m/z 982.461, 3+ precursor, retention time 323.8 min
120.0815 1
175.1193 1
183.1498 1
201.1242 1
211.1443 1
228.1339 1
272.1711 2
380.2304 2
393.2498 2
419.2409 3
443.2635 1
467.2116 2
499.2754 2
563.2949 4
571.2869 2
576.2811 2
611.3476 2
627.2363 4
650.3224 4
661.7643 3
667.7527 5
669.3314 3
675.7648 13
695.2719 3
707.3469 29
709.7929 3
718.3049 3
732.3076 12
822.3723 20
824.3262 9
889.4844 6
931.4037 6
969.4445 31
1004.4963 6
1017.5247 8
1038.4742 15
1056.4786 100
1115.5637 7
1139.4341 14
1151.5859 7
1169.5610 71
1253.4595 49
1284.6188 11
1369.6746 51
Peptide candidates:
- GEAGEHGGEGEENPLLSLLSFDGSGSFPR 0.99
Modifications: none; Chemical formula: C126H189N35O47; Matched intensity: 84%; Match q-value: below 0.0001; Protein match: Uncharacterized protein (BN1205_070140, A0A125YG06); Protein positions: 125-153; Protein's organism: Toxoplasma gondii; Neutral mass: 2944.361 Da; Order taken from the database: G1-G8, G10-E12, S17-L18, G25-S26
Explained peaks: 1056.4786 (y10) | 1169.5610 (y11) | 1369.6746 (y13) | 1253.4595 (b13) | 969.4445 (y9) | 707.3469 (y7) | 822.3723 (y8) | 1038.4742 (y10-H2O) | 1139.4341 (b12) | 675.7648 (b14 2+) | 732.3076 (b15 2+) | 824.3262 (b9) | 627.2363 (b13 2+) | 563.2949 (y5) | 650.3224 (y6) | 695.2719 (b8) | 419.2409 (y3) | 576.2811 (y11-H2O 2+) | 272.1711 (y2) | 183.1498 (PL-CO internal) | 120.0815 (imm(F)) | 211.1443 (PL internal) | 175.1193 (y1) | 201.1242 (LS internal)

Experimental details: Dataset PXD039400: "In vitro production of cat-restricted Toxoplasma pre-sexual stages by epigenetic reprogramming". Species listed for the study: Homo sapiens and Toxoplasma gondii RH. Recorded for this sample: strain: RH AP2XII-1 mAID / AP2XI-2 mAID; material: infected human foreskin fibroblast cells; genotype: AP2XII-1 and AP2XI-2 conditional double knockdown (auxin-inducible degron); treatment: indole-3-acetic acid (AP2 depletion); time: 48 h; medium: DMEM with 10% fetal bovine serum. Peptides were generated by digestion with trypsin. MS instrument: Q Exactive HF.